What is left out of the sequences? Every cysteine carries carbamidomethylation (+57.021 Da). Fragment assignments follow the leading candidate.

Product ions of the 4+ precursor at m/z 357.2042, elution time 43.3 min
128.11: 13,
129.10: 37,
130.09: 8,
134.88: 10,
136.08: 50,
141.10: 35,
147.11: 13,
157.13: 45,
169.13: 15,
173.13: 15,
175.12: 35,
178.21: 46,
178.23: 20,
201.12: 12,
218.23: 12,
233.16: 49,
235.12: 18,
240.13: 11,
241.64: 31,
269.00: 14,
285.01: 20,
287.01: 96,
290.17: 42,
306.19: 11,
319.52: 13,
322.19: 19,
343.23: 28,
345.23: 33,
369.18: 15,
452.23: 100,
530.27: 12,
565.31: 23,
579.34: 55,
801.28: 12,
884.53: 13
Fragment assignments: y1 +R at 175.12, y3 +VA at 345.23, y4++ +H at 241.64, y5 +P at 579.34, y5++ at 290.17, b2 +VT at 201.12, a2 at 173.13, Y immonium at 136.08
Assignment: VTK(gg)QYLPHVAR
Confidence: near certain
Mods: a diglycine remnant of ubiquitin on K3
Elemental formula: C64H104N20O17
Theoretical neutral mass: 1424.7888 Da
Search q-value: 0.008
Protein's organism: Homo sapiens
Precursor neutral mass: 1424.788 Da
Order not shown by the fragments: V1-T2, K3-L6, V9-A10

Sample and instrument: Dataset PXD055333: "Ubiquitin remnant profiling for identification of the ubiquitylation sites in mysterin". Sample: Homo sapiens. Conditions of this sample: strain: HEK293T; material: cells; genotype: mysterin RZ finger mutant (H4509A) overexpression; extract: K-ε-GG ubiquitin remnant peptide enrichment. Protein digestion was performed with trypsin. Acquisition details: instrument Orbitrap Fusion Lumos, fragmentation HCD.